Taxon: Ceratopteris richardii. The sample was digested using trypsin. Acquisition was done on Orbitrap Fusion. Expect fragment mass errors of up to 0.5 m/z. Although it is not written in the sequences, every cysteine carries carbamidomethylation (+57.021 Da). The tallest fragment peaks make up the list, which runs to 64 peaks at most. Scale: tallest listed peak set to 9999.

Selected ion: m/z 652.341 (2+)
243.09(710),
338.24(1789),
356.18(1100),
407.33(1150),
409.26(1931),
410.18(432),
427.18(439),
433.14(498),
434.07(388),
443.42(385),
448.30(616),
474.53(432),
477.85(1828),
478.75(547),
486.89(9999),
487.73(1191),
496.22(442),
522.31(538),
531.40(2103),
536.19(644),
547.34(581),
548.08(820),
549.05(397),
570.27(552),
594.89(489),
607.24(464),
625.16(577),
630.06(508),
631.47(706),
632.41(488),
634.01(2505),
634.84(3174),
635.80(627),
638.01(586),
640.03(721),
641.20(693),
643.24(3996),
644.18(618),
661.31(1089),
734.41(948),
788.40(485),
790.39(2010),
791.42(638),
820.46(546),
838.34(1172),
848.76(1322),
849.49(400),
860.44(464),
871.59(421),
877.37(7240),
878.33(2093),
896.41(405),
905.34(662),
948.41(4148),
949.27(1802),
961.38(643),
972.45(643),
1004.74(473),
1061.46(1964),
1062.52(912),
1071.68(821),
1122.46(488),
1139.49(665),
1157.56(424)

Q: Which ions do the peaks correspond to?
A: 448.30 is y4, 547.34 is y5 +V, 661.31 is y6 +N, 790.39 is y7 +E, 877.37 is y8 +S, 948.41 is y9 +A, 1061.46 is y10 +L, 531.40 is y10++, 243.09 is b2 +EL, 356.18 is b3 +L, 427.18 is b4 +A, 860.44 is y8-NH3, 338.24 is b3-H2O, 409.26 is b4-H2O, 496.22 is b5-H2O, 838.34 is b8-H2O, 1139.49 is b11-H2O, 791.42 is y7 isotope, 878.33 is y8 isotope, 949.27 is y9 isotope, 1062.52 is y10 isotope

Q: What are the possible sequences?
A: ELLASENVDSVK
Chance of being right: 0.99

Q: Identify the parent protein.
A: Endoplasmin homolog (KP509_32G055000, A0A8T2QTH4), residues 641 to 652.